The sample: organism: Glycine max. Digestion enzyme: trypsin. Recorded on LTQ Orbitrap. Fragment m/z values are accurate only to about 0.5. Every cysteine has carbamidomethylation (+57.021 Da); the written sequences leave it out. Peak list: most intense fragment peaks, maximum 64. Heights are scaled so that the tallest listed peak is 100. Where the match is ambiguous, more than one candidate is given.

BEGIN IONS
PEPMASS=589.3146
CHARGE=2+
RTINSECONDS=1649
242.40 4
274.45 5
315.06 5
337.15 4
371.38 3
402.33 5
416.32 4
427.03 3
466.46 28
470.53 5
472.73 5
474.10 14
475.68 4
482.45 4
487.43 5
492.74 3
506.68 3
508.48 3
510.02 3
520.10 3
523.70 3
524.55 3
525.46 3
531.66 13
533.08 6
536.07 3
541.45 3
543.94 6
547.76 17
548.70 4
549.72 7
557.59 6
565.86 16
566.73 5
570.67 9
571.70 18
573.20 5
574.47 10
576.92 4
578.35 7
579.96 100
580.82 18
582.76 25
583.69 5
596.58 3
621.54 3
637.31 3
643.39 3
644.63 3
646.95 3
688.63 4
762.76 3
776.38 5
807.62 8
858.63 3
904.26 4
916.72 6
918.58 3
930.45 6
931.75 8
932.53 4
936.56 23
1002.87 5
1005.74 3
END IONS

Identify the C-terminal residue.
Arginine [R].

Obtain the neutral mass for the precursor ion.
1176.615 Da. Working: subtract the proton mass 1.00728 from the m/z, then multiply by 2.

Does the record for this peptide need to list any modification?
No, there is none to report.

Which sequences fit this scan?
LQEYLEQVR
Certainty: 99%

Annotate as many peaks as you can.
[(242.40, "b2+"), (274.45, "y2+"), (371.38, "b3+"), (402.33, "y3+"), (531.66, "y4+"), (579.96, "p-H2O++"), (644.63, "y5+"), (807.62, "y6+"), (918.58, "y7-H2O+"), (936.56, "y7+")]

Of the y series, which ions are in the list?
y2, y3, y4, y5, y6 and y7.

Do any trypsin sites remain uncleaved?
Zero missed sites.

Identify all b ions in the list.
b2 and b3.